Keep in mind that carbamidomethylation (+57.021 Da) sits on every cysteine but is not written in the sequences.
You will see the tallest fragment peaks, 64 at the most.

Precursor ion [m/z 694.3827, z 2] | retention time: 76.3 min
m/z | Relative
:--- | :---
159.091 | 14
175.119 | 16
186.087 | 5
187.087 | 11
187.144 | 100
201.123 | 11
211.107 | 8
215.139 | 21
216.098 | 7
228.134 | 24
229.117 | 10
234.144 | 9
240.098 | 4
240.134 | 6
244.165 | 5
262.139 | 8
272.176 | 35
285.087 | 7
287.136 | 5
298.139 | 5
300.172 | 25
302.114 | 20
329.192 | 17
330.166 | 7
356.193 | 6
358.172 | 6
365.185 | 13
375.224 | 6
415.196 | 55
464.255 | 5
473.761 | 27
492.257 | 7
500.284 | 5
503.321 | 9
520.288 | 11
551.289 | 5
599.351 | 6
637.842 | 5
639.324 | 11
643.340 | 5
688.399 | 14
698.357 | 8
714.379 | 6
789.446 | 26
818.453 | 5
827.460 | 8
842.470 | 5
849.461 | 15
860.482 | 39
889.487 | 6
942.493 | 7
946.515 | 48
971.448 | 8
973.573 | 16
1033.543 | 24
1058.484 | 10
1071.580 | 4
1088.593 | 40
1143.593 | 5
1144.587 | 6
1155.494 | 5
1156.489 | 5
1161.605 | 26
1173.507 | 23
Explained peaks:
y2 262.14
y3 375.22
y4 503.32
y6 688.40
y7 789.45
y8 860.48
y9 973.57
y10 1088.59
y11(2+) 637.84
b2 300.17
b3 415.20
y8-H2O 842.47
y10-NH3 1071.58
a2 272.18
int. TGQ 287.14
int. ATGQ 358.17
immonium W 159.09
Suggested sequence: LWDIATGQKLDK - 99%
Modified residues: none
Theoretical neutral mass: 1386.7507 Da
Precursor mass error: +0.1 ppm
Share of listed intensity explained: 34%
Bond coverage: 9 of 11
Source protein: Phosphoribosylaminoimidazole-succinocarboxamide synthase (purC, Q5LS81)
Protein's organism: Ruegeria pomeroyi
Order not shown by the fragments: G7-Q8, D11-K12
Looks chimeric with: TLDSGTDFSVMSK (2+), giving b2 215.14, y2 234.14, b3 330.17, y3 365.19, y4 464.26, y5 551.29, y6 698.36, y9 971.45, y10 1058.48, y11 1173.51

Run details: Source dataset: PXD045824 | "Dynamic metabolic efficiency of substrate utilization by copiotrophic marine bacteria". Organisms in this study: Alteromonas macleodii and Ruegeria pomeroyi DSS-3. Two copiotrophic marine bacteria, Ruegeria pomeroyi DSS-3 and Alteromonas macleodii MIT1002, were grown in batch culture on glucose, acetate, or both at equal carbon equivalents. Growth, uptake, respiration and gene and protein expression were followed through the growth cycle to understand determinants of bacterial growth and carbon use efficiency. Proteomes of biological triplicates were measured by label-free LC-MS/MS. Recorded for this sample: strain: DSS-3; material: cells; medium: glucose + acetate. Peptides were generated by digestion with trypsin. Data were collected on Orbitrap Fusion.